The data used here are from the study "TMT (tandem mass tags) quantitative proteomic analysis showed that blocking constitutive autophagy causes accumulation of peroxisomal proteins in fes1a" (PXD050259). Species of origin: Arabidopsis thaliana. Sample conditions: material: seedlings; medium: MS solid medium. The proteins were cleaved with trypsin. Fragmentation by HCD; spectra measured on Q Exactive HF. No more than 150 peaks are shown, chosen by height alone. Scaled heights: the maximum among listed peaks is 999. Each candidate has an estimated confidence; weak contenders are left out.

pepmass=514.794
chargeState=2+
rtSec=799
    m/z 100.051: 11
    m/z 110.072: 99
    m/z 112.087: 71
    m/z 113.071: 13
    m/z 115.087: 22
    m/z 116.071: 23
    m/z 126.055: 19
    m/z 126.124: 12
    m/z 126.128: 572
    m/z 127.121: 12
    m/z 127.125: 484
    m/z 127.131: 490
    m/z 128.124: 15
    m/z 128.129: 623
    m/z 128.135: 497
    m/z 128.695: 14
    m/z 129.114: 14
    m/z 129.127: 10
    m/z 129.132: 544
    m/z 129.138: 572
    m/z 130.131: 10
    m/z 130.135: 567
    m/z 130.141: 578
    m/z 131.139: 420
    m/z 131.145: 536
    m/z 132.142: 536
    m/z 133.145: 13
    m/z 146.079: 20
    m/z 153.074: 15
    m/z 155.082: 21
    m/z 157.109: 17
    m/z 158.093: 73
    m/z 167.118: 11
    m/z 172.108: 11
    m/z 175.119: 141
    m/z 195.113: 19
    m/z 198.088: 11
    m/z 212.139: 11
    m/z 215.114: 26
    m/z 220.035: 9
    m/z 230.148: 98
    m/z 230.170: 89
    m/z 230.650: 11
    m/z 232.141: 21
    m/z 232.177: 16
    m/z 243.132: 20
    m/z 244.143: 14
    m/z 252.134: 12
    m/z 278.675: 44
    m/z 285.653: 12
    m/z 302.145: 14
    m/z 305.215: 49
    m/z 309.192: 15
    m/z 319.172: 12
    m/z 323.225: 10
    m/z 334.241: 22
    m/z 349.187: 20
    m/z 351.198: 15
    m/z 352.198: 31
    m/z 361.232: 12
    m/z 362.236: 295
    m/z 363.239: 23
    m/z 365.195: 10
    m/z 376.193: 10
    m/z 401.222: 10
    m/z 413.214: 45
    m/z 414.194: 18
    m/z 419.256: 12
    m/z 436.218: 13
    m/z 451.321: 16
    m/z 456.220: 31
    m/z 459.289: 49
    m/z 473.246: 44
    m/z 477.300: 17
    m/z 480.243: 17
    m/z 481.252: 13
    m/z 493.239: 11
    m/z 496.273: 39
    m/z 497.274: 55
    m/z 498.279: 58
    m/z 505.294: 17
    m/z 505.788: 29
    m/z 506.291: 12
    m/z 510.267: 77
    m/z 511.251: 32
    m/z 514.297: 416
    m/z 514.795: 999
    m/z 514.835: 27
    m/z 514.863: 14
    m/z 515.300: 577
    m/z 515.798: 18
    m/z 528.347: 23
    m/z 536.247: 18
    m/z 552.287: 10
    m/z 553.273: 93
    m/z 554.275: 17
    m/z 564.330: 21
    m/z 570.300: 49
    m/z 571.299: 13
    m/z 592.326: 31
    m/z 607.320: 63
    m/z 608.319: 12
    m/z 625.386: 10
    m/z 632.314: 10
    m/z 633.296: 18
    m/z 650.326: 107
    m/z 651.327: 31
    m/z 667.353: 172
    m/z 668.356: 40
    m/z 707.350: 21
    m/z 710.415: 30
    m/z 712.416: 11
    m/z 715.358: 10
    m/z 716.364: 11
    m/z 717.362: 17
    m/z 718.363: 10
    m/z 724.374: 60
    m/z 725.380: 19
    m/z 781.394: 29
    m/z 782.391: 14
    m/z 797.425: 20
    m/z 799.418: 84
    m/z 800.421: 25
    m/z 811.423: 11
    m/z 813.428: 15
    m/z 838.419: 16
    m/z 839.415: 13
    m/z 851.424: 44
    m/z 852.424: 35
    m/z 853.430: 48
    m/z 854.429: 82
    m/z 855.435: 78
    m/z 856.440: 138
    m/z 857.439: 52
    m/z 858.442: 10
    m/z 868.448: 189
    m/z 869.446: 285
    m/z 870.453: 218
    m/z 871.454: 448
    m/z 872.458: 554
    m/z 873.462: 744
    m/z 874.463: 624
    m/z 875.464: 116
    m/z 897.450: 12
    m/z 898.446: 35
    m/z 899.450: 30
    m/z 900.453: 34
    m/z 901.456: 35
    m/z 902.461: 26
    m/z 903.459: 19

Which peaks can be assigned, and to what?
514.795 [precursor^2]; 128.129 [tag reporter]; 130.141 [tag reporter]; 515.300 [precursor^2+i]; 126.128 [tag reporter]; 129.138 [tag reporter]; 130.135 [tag reporter]; 129.132 [tag reporter]; 132.142 [tag reporter]; 131.145 [tag reporter]; 128.135 [tag reporter]; 127.131 [tag reporter]; 127.125 [tag reporter]; 131.139 [tag reporter]; 362.236 [b1]; 667.353 [y7]; 175.119 [y1]; 650.326 [y7-NH3]; 553.273 [y6-NH3]; 158.093 [y1-NH3]; 112.087 [imm R-NH3]; 305.215 [tag ion]; 459.289 [b2]; 570.300 [y6]; 473.246 [y5]; 668.356 [y7+i]; 651.327 [y7-NH3+i]; 456.220 [y5-NH3]; 710.415 [b5]; 505.788 [precursor-H2O^2]; 215.114 [y2-NH3]; 528.347 [a3]; 363.239 [b1+i]; 334.241 [a1]; 232.141 [y2]; 349.187 [internal-PPPG]; 515.798 [precursor^2+2i]; 157.109 [y1-H2O]; 554.275 [y6-NH3+i]; 128.124 [tag reporter]; 302.145 [y3-NH3]; 129.114 [imm R]; 133.145 [tag reporter]; 436.218 [internal-PPPGS]; 571.299 [y6+i]; 252.134 [internal-PPG]; 285.653 [y6^2]; 126.124 [tag reporter]; 506.291 [precursor-H2O^2+i]; 127.121 [tag reporter]; 319.172 [y3]; 493.239 [internal-PPPGSG]; 129.127 [tag reporter]; 376.193 [y4]; 130.131 [tag reporter]; 552.287 [y6-H2O]

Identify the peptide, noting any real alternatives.
1. (tmtpro)-GPPPGSGR	confident, 99%

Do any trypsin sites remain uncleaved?
Count: 0.

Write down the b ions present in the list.
b1, b2 and b5.